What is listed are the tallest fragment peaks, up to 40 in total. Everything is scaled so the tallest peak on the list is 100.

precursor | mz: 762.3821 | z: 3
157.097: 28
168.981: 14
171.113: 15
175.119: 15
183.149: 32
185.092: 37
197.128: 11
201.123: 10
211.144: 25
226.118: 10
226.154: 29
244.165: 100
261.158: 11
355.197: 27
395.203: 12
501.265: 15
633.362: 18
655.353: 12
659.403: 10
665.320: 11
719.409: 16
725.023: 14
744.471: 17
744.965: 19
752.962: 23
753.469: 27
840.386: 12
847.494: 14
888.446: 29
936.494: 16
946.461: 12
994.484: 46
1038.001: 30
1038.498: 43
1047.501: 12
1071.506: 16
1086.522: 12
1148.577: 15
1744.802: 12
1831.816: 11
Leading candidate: LPSPDIRQDDGEDTLFLEPK - 90%
Mods: none | Elemental formula: C100H157N25O36 | Error: +0.9 ppm | Bonds covered: 8 of 19
Labelled peaks:
244.165	y2+
994.484	y17++
1038.498	y18++ isotope
185.092	int. PS
183.149	a2+
1038.001	y18++
226.154	y2-H2O+
888.446	y15++
157.097	int. PS-CO
355.197	y3-H2O+
211.144	b2+
633.362	y5+
1148.577	y10+
847.494	y7+
1086.522	y19++
261.158	int. LF

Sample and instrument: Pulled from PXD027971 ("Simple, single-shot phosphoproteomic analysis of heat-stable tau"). Organisms in this study: Macaca mulatta and Rattus norvegicus. Conditions of this sample: material: dorsolateral prefrontal cortex; time: 25.3 years of age; age group: aged; extract: heat-stable fraction, total lysate (unenriched). The sample was digested using trypsin. The spectra were recorded on Q Exactive.